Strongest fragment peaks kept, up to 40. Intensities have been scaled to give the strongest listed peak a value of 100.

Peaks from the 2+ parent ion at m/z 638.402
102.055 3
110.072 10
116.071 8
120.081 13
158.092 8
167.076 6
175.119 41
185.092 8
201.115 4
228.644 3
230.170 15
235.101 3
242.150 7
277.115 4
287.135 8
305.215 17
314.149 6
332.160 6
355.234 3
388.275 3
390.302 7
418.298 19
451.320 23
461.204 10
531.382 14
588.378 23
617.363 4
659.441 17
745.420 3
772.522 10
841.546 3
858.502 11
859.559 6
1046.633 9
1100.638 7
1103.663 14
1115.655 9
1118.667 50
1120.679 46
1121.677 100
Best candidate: (tmtpro)-LLQLSLER
Match confidence: 0.50
Next best: (tmtpro)-LLQLSIER (confidence 0.50)
Neutral mass: 1274.789 Da
Fragment ions, taking the likeliest candidate:
mz,ion
175.119,y(1)+
617.363,y(5)+
745.420,y(6)+
858.502,y(7)+
418.298,b(1)+
531.382,b(2)+
659.441,b(3)+
772.522,b(4)+
859.559,b(5)+
158.092,y(1)-NH3+
287.135,y(2)-NH3+
841.546,b(5)-H2O+
390.302,a(1)+
355.234,LQL internal
102.055,imm E
305.215,whole tag

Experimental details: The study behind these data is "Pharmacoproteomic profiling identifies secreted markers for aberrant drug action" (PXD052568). Species sampled: Homo sapiens. Sample conditions: strain: HepaRG. The protease used was trypsin.